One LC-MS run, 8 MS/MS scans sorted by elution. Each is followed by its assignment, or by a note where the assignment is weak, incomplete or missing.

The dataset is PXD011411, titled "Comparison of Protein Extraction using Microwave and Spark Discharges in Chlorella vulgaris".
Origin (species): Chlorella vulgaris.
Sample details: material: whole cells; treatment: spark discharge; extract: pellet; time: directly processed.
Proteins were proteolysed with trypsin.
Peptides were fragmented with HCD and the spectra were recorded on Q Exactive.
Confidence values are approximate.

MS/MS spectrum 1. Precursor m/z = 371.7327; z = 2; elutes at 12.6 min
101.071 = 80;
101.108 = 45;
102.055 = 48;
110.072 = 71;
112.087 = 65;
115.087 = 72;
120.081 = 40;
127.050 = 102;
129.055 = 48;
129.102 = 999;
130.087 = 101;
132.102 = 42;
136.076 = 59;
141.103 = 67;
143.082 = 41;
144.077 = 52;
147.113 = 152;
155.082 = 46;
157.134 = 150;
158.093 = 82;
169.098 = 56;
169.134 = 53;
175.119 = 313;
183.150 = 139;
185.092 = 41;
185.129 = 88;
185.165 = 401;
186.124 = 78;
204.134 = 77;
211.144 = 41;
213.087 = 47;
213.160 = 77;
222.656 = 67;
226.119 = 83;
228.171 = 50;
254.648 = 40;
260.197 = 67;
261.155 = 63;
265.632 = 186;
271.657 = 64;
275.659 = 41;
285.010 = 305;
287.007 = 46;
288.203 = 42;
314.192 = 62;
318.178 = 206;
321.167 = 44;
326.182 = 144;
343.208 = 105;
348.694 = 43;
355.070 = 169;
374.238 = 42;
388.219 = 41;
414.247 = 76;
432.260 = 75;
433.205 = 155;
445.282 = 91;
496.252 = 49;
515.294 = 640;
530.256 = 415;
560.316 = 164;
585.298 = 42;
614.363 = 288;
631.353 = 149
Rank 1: KVTAPAR, 90%
Precursor error: +1.5 ppm
Protein match: Chlorophyll a-b binding protein, chloroplastic (D9Q98_009594, A0A9D4YSP2)
Precursor neutral mass: 741.451 Da
Fragment assignments:
101.108	a_1
112.087	R-NH3 immonium
158.093	y_1-NH3
175.119	y_1
211.144	b_2-NH3
228.171	b_2
326.182	y_3-NH3
343.208	y_3
414.247	y_4
515.294	y_5
614.363	y_6

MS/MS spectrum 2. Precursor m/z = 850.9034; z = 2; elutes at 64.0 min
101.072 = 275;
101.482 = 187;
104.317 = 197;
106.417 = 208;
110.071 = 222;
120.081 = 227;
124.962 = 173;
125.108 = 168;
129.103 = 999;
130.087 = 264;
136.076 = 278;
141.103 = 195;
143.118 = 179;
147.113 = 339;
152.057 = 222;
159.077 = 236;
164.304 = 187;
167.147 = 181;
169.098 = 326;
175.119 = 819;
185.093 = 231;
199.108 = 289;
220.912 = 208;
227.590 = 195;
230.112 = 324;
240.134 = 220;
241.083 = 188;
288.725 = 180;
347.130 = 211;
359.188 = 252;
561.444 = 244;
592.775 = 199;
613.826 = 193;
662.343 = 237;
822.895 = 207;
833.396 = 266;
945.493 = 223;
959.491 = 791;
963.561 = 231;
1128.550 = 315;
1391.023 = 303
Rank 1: no reliable match
Precursor neutral mass: 1699.792 Da

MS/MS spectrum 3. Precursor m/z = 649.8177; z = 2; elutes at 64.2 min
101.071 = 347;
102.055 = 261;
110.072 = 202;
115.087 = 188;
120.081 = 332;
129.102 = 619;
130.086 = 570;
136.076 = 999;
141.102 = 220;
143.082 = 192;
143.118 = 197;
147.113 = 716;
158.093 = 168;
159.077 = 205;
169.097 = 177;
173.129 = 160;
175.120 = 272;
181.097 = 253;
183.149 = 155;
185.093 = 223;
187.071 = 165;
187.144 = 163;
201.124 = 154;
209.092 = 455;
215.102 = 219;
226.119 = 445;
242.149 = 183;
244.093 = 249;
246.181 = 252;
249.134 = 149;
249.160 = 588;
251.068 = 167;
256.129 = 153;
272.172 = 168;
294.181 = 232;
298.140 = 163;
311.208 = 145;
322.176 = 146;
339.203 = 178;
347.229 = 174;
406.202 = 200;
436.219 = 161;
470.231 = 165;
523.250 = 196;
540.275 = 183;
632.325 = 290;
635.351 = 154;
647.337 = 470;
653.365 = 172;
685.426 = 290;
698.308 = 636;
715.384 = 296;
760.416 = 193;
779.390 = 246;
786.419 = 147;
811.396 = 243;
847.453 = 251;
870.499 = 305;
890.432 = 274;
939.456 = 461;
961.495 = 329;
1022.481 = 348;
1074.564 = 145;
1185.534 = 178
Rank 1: IYDQFGEEAVK, 90%
Precursor error: +1.4 ppm
Protein match: Uncharacterized protein (D9Q98_003664, A0A9D4YZ90)
Precursor neutral mass: 1297.621 Da
Fragment assignments:
101.071	Q immonium
102.055	E immonium
120.081	F immonium
129.102	y_1-H2O
130.086	y_1-NH3
136.076	Y immonium
147.113	y_1
246.181	y_2
249.160	a_2
632.325	y_6
779.390	y_7
890.432	y_8-NH3
1022.481	y_9
1185.534	y_10

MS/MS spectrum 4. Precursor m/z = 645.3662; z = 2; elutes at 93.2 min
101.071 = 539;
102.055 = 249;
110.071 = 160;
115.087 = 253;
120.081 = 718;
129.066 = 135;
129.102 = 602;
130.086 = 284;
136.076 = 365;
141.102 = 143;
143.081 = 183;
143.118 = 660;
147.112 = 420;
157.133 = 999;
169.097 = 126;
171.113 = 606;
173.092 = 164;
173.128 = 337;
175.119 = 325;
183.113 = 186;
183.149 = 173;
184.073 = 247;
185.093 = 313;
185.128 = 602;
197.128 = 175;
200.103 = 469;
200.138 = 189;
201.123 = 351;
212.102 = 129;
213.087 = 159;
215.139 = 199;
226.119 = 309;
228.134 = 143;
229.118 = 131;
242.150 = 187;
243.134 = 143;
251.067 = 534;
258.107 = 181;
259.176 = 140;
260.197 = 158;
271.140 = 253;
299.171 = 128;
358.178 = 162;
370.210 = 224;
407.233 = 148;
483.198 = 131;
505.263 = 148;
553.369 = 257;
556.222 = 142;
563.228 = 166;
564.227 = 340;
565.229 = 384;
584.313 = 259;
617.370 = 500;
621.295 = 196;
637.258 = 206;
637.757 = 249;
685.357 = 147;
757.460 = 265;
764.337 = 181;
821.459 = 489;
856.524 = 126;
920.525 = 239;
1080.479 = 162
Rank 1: VAAQVGFPIM[Oxidation]IK, 95%
Precursor error: -2.7 ppm
Protein match: Biotin carboxylase (D9Q98_006158, A0A9D4TX37)
Precursor neutral mass: 1288.718 Da
Fragment assignments:
101.071	Q immonium
120.081	F immonium
129.102	y_1-H2O
130.086	y_1-NH3
143.118	a_2
147.112	y_1
171.113	b_2
242.150	b_3
260.197	y_2
271.140	AAQ internal
299.171	AQV internal
358.178	PIM[Oxidation] internal
370.210	b_4
407.233	y_3
553.369	y_5-CH4SO
617.370	y_5
757.460	y_7-CH4SO
821.459	y_7
856.524	y_8-CH4SO
920.525	y_8

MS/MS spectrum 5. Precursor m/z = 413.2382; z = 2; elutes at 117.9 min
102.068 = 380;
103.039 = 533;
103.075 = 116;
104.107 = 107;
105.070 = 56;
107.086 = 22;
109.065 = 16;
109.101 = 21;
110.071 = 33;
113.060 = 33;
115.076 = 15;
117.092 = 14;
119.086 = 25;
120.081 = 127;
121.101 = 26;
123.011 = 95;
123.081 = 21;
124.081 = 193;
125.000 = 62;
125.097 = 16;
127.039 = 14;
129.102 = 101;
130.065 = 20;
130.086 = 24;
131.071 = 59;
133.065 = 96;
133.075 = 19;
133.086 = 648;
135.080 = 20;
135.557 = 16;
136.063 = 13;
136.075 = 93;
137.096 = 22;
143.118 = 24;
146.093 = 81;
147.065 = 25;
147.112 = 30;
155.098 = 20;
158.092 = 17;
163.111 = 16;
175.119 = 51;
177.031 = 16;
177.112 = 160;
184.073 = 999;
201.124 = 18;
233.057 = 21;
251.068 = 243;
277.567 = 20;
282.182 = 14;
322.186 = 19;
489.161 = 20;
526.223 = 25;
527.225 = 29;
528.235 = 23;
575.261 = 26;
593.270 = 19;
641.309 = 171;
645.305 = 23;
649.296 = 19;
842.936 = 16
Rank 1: none found
Precursor neutral mass: 824.462 Da

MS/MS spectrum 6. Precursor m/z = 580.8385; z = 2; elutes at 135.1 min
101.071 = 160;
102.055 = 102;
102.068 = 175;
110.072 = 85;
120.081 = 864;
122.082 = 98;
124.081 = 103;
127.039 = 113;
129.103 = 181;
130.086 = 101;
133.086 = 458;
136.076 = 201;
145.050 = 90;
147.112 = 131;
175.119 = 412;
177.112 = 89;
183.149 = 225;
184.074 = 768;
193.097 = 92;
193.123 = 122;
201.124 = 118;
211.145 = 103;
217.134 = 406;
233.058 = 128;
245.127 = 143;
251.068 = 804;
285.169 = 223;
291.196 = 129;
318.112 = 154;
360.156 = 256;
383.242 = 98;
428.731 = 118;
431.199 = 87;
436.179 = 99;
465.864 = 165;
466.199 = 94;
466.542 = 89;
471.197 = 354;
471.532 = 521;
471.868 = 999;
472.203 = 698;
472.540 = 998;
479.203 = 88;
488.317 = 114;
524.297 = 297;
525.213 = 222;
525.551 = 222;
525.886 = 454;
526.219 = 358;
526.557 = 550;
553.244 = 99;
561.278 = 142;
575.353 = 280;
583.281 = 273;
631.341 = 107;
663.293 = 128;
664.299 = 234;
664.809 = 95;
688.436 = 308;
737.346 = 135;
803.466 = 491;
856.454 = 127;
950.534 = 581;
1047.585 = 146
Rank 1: LPFDLSSIIR, 98%
Precursor error: +2.0 ppm
Protein match: AIG1-type G domain-containing protein (D9Q98_000266, A0A9D4TYS3)
Precursor neutral mass: 1159.662 Da
Fragment assignments:
120.081	F immonium
175.119	y_1
183.149	a_2
211.145	b_2
360.156	PFD internal
488.317	y_4
524.297	y_9^2
575.353	y_5
688.436	y_6
803.466	y_7
950.534	y_8
1047.585	y_9

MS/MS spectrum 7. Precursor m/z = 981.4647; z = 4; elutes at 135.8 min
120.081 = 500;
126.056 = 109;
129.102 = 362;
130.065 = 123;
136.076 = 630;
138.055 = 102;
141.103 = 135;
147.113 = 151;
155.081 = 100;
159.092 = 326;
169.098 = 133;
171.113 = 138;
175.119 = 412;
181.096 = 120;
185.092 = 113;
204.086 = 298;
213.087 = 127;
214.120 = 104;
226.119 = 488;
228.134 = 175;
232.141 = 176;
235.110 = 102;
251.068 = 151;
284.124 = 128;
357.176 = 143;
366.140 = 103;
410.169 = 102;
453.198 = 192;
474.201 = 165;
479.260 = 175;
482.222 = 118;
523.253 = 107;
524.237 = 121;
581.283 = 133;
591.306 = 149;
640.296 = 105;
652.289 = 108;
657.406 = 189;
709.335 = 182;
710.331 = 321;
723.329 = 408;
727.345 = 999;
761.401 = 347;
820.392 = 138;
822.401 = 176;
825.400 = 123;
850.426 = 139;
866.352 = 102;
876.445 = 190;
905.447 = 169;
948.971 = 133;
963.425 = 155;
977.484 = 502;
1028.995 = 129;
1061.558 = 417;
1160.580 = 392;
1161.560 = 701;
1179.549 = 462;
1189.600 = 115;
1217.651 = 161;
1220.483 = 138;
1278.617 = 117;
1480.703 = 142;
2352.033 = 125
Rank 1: none found
Precursor neutral mass: 3921.830 Da

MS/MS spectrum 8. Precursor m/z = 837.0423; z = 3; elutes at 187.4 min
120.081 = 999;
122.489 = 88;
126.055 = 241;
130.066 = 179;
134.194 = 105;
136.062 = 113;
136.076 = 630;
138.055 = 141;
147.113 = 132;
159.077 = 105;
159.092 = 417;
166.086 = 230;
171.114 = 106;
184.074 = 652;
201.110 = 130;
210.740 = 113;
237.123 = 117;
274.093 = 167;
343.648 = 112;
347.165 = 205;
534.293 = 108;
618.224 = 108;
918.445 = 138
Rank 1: no peptide assigned
Precursor neutral mass: 2508.105 Da